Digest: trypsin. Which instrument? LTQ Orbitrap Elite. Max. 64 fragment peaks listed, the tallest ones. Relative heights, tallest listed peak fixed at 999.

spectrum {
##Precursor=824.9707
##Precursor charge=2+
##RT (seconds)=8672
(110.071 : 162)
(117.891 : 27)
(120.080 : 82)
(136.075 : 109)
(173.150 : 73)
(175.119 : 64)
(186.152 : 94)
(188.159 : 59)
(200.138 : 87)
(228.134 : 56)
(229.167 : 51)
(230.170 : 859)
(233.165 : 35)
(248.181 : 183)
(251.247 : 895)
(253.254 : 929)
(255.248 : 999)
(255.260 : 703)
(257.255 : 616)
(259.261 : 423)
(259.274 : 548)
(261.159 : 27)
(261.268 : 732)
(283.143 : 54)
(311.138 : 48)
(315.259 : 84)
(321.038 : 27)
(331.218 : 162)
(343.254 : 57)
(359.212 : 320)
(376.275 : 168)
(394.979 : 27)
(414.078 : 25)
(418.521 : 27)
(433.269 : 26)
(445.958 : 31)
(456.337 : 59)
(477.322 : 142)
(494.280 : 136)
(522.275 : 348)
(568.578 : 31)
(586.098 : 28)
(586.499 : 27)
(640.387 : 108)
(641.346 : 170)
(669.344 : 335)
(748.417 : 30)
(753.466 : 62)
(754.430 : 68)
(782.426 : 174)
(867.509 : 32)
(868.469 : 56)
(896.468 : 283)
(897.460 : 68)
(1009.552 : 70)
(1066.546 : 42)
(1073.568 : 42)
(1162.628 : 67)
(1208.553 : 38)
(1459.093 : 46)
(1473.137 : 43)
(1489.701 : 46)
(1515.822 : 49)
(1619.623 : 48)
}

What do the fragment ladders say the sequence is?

Precursor (2+) at m/z 824.9707: neutral mass 1647.927 Da.

y ions read from the C-terminal end; the starting point is water plus a proton (19.018):
y1 376.275: +357.257 = K(+229.16)
y2 477.322: +101.047 = T
y3 640.387: +163.065 = Y
y4 753.466: +113.079 = L/I
y5 867.509: +114.043 = N
Gap between the last y ion and the whole peptide (MH+): 781.43 = a gap, left open

b ladder from the N-terminus, baseline proton = 1.007:
b1 359.212: +358.205 = E with the terminal +229.16
b2 522.275: +163.063 = Y
b3 669.344: +147.069 = F
b4 782.426: +113.082 = L/I
b5 896.468: +114.042 = N
b6 1009.552: +113.084 = L/I
Gap between the last b ion and the whole peptide (MH+, less water): 621.37 = a gap, left open

[TMT6plex]-EYFLNIYTK[TMT6plex], calculated mass 1647.928 Da, is the peptide that was matched. Caveat: nothing in these steps tells L from I.

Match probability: 99%
Annotation: 230.170 is whole tag, 522.275 is b2, 669.344 is b3, 359.212 is b1, 896.468 is b5, 782.426 is b4, 641.346 is a3, 376.275 is y1, 331.218 is a1, 477.322 is y2, 494.280 is a2, 136.075 is Imm-Y, 640.387 is y3, 120.080 is Imm-F, 1009.552 is b6, 754.430 is a4, 753.466 is y4, 868.469 is a5, 867.509 is y5